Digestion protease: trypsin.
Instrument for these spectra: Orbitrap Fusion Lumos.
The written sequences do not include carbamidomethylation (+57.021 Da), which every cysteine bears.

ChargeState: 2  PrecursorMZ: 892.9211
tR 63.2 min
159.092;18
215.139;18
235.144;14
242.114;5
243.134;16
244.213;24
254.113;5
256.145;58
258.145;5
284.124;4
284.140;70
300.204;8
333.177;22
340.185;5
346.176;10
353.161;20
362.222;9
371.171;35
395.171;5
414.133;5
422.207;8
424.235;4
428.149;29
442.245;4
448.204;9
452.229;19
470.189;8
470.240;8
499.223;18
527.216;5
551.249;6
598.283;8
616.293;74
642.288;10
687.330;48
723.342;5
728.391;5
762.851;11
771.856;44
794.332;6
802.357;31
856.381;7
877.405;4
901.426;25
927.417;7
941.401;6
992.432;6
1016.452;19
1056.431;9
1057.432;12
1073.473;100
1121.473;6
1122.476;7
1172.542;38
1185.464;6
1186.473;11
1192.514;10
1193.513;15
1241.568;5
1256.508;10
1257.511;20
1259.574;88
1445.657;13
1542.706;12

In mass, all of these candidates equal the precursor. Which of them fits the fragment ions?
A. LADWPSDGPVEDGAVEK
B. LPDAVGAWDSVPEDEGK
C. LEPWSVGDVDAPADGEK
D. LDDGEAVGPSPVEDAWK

C.

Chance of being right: 99%
Peaks accounted for:
mz,ion
159.092,imm(W)
215.139,a2
243.134,b2
256.145,internal-PW-CO
258.145,y2-H2O
284.124,internal-DAP
284.140,internal-PW
333.177,y3
340.185,b3
353.161,internal-PWS-H2O
371.171,internal-PWS
448.204,y4
470.189,internal-PADGE
470.240,internal-PWSV
598.283,y6-H2O
616.293,y6
642.288,internal-PWSVGD
687.330,y7
762.851,y15-H2O²⁺
771.856,y15²⁺
802.357,y8
901.426,y9
1016.452,y10
1073.473,y11
1172.542,y12
1241.568,y13-H2O
1259.574,y13
1445.657,y14
1542.706,y15